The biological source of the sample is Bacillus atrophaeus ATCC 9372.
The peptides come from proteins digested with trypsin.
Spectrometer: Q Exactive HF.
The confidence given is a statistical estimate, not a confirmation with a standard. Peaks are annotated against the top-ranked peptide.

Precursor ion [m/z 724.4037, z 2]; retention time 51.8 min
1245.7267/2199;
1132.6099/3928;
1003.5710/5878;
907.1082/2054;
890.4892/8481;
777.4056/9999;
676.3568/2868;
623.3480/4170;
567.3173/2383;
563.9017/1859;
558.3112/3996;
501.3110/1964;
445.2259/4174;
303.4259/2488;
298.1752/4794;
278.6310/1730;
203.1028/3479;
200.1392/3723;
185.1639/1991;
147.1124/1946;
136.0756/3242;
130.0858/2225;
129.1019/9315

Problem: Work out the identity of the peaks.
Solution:
147.1124: y1
676.3568: y6
777.4056: y7
890.4892: y8
1003.5710: y9
1132.6099: y10
623.3480: y11++
203.1028: b2
445.2259: b4
558.3112: b5
129.1019: y1-H2O
130.0858: y1-NH3
298.1752: b3-H2O

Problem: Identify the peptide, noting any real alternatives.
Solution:
  TTIELITSKEGQK: 0.99

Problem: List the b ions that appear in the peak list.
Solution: b2, b4 and b5.

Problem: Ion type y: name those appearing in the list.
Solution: y1, y6, y7, y8, y9, y10 and y11.